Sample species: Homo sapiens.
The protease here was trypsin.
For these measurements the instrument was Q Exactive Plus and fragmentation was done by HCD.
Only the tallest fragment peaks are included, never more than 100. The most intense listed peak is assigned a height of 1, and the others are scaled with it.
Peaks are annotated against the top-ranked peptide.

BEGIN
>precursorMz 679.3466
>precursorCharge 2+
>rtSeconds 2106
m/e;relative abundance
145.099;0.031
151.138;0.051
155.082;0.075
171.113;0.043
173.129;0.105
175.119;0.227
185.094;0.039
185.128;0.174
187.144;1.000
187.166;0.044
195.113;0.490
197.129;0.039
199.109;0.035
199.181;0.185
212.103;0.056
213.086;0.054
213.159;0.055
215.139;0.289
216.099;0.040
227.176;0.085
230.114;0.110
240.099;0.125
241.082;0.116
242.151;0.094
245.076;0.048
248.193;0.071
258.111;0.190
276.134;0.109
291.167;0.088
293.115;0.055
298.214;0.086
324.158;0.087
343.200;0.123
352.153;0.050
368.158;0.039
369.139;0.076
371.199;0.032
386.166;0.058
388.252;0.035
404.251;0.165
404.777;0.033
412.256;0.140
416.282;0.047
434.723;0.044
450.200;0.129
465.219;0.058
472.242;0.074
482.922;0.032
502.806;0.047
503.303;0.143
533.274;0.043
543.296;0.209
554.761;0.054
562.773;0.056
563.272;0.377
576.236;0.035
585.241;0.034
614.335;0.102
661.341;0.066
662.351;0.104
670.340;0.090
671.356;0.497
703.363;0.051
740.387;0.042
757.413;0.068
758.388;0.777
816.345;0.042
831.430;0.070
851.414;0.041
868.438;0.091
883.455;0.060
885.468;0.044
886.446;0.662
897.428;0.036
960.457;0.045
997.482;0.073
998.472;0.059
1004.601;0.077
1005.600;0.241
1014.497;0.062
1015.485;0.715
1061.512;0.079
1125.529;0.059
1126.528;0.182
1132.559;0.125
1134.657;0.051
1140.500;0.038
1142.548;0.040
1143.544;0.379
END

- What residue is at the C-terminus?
  Arginine, R.

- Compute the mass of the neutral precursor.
  By the relation M = (m/z − 1.00728) × 2, M is 1356.679 Da.

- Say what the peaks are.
  185.128 y1, 298.214 y2, 412.256 y3, 543.296 y4, 614.335 y5, 671.356 y6, 758.388 y7, 886.446 y8, 1015.485 y9, 1143.544 y10, 215.139 b2, 343.200 b3, 472.242 b4, 868.438 y8-H2O, 434.723 y8-H2O(2+), 997.482 y9-H2O, 998.472 y9-NH3, 1125.529 y10-H2O, 1126.528 y10-NH3, 563.272 y10-H2O(2+), 197.129 b2-H2O, 187.144 a2, 670.340 precursor-H2O(2+), 216.099 internal-QS, 230.114 internal-QE-CO, 240.099 internal-QE-H2O, 242.151 internal-LQ, 258.111 internal-QE, 368.158 internal-QEQ-H2O, 386.166 internal-QEQ

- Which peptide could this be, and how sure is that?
  TLQEQSGAMNIR[Label:13C(6)15N(4)]
ID confidence: confident
Also possible: none